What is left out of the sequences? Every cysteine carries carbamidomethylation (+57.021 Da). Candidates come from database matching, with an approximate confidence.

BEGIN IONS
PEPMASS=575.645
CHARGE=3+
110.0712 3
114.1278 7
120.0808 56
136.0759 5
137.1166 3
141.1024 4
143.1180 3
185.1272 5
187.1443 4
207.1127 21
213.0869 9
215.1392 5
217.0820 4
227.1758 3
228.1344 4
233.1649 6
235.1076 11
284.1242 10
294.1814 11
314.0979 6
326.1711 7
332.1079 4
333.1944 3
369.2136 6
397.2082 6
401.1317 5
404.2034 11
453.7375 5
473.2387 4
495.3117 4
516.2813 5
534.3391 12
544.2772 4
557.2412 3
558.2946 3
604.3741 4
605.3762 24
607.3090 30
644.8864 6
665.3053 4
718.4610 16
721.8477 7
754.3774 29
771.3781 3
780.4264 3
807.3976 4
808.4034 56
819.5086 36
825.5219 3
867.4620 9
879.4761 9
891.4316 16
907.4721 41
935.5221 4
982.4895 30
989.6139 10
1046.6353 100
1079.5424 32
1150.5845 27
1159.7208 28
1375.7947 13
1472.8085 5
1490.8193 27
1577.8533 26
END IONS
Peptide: FSDSEIGGITIAHVIR[Label:13C(6)15N(4)], high, 99%
PTMs: a heavy SILAC label on R16; Calculated monoisotopic mass: 1723.9133 Da; Explained intensity: 50%; Backbone bonds with an ion: 12 of 15; Taxon: Homo sapiens; Order taken from the database: G8-I9, H13-I15
Labelled peaks:
| m/z | ion |
|---|---|
| 110.0712 | Imm-H |
| 120.0808 | Imm-F |
| 185.1272 | y1 |
| 187.1443 | IT-CO internal |
| 207.1127 | a2 |
| 215.1392 | IT internal |
| 217.0820 | SE internal |
| 228.1344 | IGG internal |
| 235.1076 | b2 |
| 314.0979 | DSE-H2O internal |
| 332.1079 | DSE internal |
| 495.3117 | y9^2+ |
| 534.3391 | y4 |
| 605.3762 | y5 |
| 644.8864 | y12^2+ |
| 718.4610 | y6 |
| 780.4264 | y15-H2O^2+ |
| 819.5086 | y7 |
| 989.6139 | y9 |
| 1046.6353 | y10 |
| 1159.7208 | y11 |
| 1375.7947 | y13 |
| 1472.8085 | y14-H2O |
| 1490.8193 | y14 |
| 1577.8533 | y15 |

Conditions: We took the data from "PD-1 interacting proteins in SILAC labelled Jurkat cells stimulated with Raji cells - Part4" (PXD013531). Sample organism: Homo sapiens. Conditions of this sample: strain: Jurkat T cells with heavy-labelled Raji B cells; material: PD-1-OST affinity-purified complexes from cell lysate; extract: Strep-Tactin affinity purification. The proteins underwent trypsin digestion. The peptides were measured on Orbitrap Fusion Lumos. The peak lists were processed by MaxQuant, which moves fragments of known charge to their 1+ m/z.